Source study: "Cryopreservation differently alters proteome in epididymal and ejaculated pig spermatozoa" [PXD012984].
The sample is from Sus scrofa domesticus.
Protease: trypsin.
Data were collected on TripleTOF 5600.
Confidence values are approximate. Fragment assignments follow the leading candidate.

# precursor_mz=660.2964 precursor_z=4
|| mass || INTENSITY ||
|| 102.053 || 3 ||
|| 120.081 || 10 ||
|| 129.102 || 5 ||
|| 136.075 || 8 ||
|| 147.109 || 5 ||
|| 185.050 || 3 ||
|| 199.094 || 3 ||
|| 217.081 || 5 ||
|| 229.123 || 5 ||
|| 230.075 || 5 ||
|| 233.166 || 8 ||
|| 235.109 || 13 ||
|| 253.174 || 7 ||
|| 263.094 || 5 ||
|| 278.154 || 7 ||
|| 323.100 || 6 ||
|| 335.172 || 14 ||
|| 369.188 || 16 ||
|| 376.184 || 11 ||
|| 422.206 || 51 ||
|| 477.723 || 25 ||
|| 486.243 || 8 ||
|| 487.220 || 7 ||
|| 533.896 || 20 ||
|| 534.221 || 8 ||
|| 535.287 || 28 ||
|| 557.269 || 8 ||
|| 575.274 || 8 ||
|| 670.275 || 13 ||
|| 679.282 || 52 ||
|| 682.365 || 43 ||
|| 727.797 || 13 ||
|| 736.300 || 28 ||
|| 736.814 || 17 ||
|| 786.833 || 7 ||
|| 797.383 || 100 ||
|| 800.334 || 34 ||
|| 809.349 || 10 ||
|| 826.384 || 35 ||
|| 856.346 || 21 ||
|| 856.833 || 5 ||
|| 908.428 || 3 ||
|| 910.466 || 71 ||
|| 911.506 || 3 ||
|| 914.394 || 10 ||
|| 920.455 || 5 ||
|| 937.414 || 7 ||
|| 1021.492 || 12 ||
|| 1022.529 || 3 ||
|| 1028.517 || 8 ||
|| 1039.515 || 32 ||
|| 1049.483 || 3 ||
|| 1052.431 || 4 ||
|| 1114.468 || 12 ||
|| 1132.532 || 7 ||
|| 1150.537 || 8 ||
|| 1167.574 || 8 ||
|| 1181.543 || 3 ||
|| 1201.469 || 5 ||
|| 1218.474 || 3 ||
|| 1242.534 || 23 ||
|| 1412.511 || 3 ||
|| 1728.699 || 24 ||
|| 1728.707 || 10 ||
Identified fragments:
| m/z | ion |
|---|---|
| 278.154 | y(2) |
| 335.172 | y(3) |
| 422.206 | y(4) |
| 535.287 | y(5) |
| 682.365 | y(6) |
| 797.383 | y(7) |
| 910.466 | y(8) |
| 1039.515 | y(9) |
| 1167.574 | y(10) |
| 369.188 | b(3) |
| 826.384 | b(7) |
| 477.723 | b(8)²⁺ |
| 1114.468 | b(9) |
| 1242.534 | b(10) |
| 679.282 | b(11)²⁺ |
| 736.300 | b(12)²⁺ |
| 800.334 | b(13)²⁺ |
| 533.896 | b(13)³⁺ |
| 1728.699 | b(14) |
| 1052.431 | b(17)²⁺ |
| 129.102 | y(1)-H2O |
| 1021.492 | y(9)-H2O |
| 1150.537 | y(10)-NH3 |
| 575.274 | y(10)-H2O²⁺ |
| 809.349 | b(7)-NH3 |
| 937.414 | b(8)-NH3 |
| 670.275 | b(11)-H2O²⁺ |
| 727.797 | b(12)-NH3²⁺ |
| 856.346 | b(14)-NH3²⁺ |
| 230.075 | int(DN) |
| 376.184 | int(LDF) |
| 120.081 | Imm-F |
Candidate: RPDRGEDQC[Carbamidomethyl]QDNQELDFISGMK (prob. 99%)
Modified residues: carbamidomethylation on C9 | Molecular formula: C106H168N34O41S2 | Monoisotopic mass: 2637.1548 Da | Precursor error: +0.7 ppm | Matched intensity: 79% | Precursor neutral mass: 2637.156 Da | Order not fixed by the main ion series: R1-D3, R4-D7, M21-K22